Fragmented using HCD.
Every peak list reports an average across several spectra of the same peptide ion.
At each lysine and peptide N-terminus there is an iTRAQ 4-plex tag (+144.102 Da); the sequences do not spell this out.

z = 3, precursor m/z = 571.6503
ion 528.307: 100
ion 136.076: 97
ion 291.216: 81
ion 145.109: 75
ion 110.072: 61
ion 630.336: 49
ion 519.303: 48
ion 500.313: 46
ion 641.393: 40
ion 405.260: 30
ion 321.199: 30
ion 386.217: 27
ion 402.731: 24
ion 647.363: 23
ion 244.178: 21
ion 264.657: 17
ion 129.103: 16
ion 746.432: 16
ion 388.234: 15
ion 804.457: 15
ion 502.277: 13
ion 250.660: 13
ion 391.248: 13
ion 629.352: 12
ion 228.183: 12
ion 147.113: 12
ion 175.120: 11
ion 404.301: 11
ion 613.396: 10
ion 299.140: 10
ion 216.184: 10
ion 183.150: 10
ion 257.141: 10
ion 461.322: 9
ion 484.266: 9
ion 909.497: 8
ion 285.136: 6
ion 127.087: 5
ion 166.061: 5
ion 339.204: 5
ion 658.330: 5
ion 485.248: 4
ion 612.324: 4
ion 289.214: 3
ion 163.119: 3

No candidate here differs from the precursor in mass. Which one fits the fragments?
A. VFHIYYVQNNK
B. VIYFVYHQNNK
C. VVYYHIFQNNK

Result: A, VFHIYYVQNNK. The number of matched b and y ions is 15 for A, 5 for B and 5 for C.

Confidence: 99%
Ions assigned:
- 110.072: Imm-H
- 136.076: Imm-Y
- 145.109: tag ion
- 216.184: a1
- 244.178: b1
- 257.141: internal FH-CO
- 264.657: b3++
- 285.136: internal FH
- 291.216: y1
- 321.199: b4++
- 388.234: y2-NH3
- 391.248: b2
- 402.731: b5++
- 405.260: y2
- 484.266: b6++
- 500.313: a3
- 502.277: y3-NH3
- 519.303: y3
- 528.307: b3
- 613.396: a4
- 629.352: y4-H2O
- 630.336: y4-NH3
- 641.393: b4
- 647.363: y4
- 746.432: y5
- 804.457: b5
- 909.497: y6